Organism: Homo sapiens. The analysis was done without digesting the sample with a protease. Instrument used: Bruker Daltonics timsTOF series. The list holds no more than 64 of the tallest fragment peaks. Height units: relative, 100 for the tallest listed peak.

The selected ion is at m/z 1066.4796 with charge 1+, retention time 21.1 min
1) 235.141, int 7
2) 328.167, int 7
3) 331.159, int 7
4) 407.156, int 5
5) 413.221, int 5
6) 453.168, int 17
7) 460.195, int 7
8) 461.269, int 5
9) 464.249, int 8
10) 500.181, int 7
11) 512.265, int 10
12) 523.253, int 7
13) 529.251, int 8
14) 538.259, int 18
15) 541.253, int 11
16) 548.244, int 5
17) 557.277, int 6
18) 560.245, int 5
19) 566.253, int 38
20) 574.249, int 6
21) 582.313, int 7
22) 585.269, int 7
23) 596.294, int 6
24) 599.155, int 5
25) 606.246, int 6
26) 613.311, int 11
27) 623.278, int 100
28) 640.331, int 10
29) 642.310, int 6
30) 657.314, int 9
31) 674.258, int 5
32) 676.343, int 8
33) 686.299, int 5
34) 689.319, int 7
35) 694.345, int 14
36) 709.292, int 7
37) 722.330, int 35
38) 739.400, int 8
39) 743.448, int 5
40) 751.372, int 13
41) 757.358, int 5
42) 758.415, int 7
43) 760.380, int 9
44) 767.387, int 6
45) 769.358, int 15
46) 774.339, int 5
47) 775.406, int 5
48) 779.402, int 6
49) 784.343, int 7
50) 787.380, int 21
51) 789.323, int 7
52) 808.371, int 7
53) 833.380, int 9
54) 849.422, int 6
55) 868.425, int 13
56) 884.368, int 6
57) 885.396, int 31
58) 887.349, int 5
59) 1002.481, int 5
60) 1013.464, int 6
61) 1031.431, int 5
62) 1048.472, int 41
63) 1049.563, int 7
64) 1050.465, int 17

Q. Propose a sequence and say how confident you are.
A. EEGHIGVYY
Confidence: secure, 99%

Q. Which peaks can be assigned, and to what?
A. 751.372 is y6; 808.371 is y7; 453.168 is b4; 566.253 is b5; 623.278 is b6; 722.330 is b7; 885.396 is b8; 548.244 is b5-H2O; 538.259 is a5; 694.345 is a7; 1048.472 is precursor-H2O